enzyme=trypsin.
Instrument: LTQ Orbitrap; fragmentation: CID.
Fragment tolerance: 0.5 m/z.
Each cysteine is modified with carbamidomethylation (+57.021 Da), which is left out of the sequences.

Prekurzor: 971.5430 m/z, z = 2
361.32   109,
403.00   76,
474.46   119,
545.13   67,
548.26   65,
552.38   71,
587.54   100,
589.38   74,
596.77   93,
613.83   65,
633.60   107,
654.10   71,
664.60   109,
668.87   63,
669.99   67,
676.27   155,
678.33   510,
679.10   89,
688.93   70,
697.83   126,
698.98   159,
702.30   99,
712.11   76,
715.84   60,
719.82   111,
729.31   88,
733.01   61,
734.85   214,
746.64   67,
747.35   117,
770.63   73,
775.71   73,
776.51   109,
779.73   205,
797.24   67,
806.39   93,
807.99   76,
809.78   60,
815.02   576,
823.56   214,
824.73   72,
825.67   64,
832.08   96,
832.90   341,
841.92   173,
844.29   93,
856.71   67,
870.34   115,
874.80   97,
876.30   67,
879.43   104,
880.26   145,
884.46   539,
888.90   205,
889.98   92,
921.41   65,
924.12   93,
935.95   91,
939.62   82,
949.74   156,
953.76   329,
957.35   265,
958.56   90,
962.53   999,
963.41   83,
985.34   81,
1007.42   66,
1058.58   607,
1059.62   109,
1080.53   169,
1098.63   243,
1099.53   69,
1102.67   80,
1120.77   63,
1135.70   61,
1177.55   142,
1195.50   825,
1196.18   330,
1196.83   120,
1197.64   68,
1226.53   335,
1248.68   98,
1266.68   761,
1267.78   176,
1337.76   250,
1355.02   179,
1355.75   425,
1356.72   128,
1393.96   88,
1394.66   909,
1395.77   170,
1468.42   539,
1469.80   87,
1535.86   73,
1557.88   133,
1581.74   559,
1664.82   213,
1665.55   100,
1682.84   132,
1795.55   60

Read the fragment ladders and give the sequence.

The precursor ion (m/z 971.5430, charge 2+) has a neutral mass of 1941.071 Da.

y series (read from the C-terminus; start 19.018, water plus a proton):
y ion 361.32: +342.30 = a gap that could be R + W
y ion 474.46: +113.14 = L/I
y ion 587.54: +113.08 = L/I
y ion 844.29: +256.75 = a gap that could be A + W, or C(+57.02) + P, or E + K/Q, or R + T
y ion 1058.58: +214.29 = a gap that could be D + V, or L/I + T
y ion 1195.50: +136.92 = H
y ion 1266.68: +71.18 = A
y ion 1337.76: +71.08 = A
y ion 1394.66: +56.90 = G
y ion 1557.88: +163.22 = Y
Beyond the last y ion, up to the whole peptide (MH+): 384.20 = a stretch that the mass alone does not identify

Take a proton (1.007) as the start and read the b series from the N-terminus:
b ion 548.26: +547.25 = a stretch that the mass alone does not identify
b ion 676.27: +128.01 = a gap that could be K/Q, or A + G
b ion 747.35: +71.08 = A
b ion 884.46: +137.11 = H
b ion 985.34: +100.88 = T
b ion 1098.63: +113.29 = L/I
b ion 1226.53: +127.90 = K/Q
b ion 1355.75: +129.22 = E
b ion 1581.74: +225.99 = a gap that could be E + P, or L/I + L/I
b ion 1682.84: +101.10 = T
From the end of the b ladder to the whole peptide (MH+, less water): 241.23 = a gap that could be K/Q + L/I

Partial sequence: <gap 384.20>YGAAHTL(K/Q)ELLT<gap 241.23>. L = Leu or Ile.

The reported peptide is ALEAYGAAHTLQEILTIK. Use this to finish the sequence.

384.20: ALEA, 384.201 by calculation
241.23: IK, 241.179 by calculation
The peptide's calculated mass is 1941.057 Da.

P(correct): 0.99
Peak assignments:
y3: 361.32
y4: 474.46
y5: 587.54
y7: 844.29
y9: 1058.58
y10: 1195.50
y11: 1266.68
y12: 1337.76
y13: 1394.66
y13^2: 697.83
y14: 1557.88
y15^2: 815.02
y16^2: 879.43
y17^2: 935.95
b5: 548.26
b7: 676.27
b8: 747.35
b9: 884.46
b10: 985.34
b11: 1098.63
b12: 1226.53
b12^2: 613.83
b13: 1355.75
b13^2: 678.33
b14^2: 734.85
b15: 1581.74
b16: 1682.84
b16^2: 841.92
y8-18: 939.62
y10-18: 1177.55
y10-18^2: 589.38
y11-18: 1248.68
y13-18^2: 688.93
b8-18: 729.31
b11-18: 1080.53
b16-18: 1664.82
y8 or a10: 957.35
precursor-18^2: 962.53
y9 13C: 1059.62
b11 13C: 1099.53
y11 13C: 1267.78
b13 13C: 1356.72
y13 13C: 1395.77